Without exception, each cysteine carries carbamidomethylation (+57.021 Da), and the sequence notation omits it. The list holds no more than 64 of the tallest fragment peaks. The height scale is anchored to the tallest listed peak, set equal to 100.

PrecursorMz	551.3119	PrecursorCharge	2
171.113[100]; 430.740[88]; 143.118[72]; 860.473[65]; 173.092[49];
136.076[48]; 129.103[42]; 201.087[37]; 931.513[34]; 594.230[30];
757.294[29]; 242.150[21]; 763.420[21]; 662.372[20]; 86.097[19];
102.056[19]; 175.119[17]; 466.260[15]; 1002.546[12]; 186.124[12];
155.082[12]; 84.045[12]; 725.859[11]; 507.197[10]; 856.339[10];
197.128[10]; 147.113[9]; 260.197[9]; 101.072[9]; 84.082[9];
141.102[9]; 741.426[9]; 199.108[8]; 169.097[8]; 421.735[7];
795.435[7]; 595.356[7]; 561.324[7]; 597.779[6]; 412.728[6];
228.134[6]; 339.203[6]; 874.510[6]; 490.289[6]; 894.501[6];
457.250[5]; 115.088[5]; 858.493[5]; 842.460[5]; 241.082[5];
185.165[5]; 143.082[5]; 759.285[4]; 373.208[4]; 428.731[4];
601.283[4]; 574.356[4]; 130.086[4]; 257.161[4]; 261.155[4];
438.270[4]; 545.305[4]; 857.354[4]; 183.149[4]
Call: VAAPTTATELK (0.99)
Formula: C48H84N12O17; Calculated mass: 1100.6077 Da; Mass error: +1.4 ppm; Backbone bonds with an ion: 9 of 10; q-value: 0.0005; Measured neutral mass: 1100.609 Da; Order not shown by the fragments: T8-E9
Labelled peaks: 84.045 (E-H2O immonium); 84.082 (K-NH3 immonium); 86.097 (L/I immonium); 102.056 (E immonium); 115.088 (int. AA-CO); 129.103 (y1-H2O+); 130.086 (y1-NH3+); 141.102 (int. AP-CO); 143.082 (int. AA); 143.118 (a2+); 147.113 (y1+); 155.082 (int. TA-H2O); 169.097 (int. AP); 171.113 (b2+); 173.092 (int. TA); 199.108 (int. PT); 242.150 (b3+); 260.197 (y2+); 339.203 (b4+); 373.208 (y7-H2O++); 421.735 (y8-H2O++); 430.740 (y8++); 457.250 (y9-H2O++); 466.260 (y9++); 490.289 (y4+); 561.324 (y5+); 601.283 (int. PTTATE); 662.372 (y6+); 763.420 (y7+); 842.460 (y8-H2O+); 860.473 (y8+); 931.513 (y9+); 1002.546 (y10+)
Probably co-isolated: AEAGKPLQVYSGCDR, charge 3, m/z 550.94; its peaks: 175.119 (y1+); 201.087 (b2+); 507.197 (y4+); 594.230 (y5+); 757.294 (y6+); 795.435 (b8+); 894.501 (b9+)

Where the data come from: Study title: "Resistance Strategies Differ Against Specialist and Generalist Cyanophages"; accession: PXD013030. Sample details: organism: Synechococcus; treatment: cyanophage infection. Digest: trypsin. Setup: Q Exactive, HCD.